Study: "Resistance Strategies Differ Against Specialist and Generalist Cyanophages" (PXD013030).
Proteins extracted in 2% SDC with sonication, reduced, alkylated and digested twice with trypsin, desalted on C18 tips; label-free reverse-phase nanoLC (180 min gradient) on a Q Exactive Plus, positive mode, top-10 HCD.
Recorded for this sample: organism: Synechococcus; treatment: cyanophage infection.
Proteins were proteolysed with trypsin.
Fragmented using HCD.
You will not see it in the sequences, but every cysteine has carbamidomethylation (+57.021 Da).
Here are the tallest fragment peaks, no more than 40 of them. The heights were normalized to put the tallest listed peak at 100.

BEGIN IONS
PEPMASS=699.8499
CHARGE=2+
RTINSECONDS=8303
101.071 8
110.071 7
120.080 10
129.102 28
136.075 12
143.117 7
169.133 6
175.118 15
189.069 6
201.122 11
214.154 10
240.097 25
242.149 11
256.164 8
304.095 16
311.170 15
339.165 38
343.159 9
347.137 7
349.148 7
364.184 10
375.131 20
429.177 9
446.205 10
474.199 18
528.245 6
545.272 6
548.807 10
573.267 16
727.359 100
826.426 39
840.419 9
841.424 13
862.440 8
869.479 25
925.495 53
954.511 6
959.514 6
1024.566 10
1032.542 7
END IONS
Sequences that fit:
#1 GMDAVVVPGGFGHR: 99%
Calculated mass: 1397.6874 Da
Cleavages seen: 7 of 13
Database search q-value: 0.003
Annotation: 110.07: imm(H), 120.08: imm(F), 175.12: y1, 189.07: b2, 304.10: b3, 311.17: int(VPGG), 347.14: a4, 364.18: y7(2+), 375.13: b4, 446.21: a5, 474.20: b5, 545.27: a6, 573.27: b6, 727.36: y7, 826.43: y8, 925.50: y9, 1024.57: y10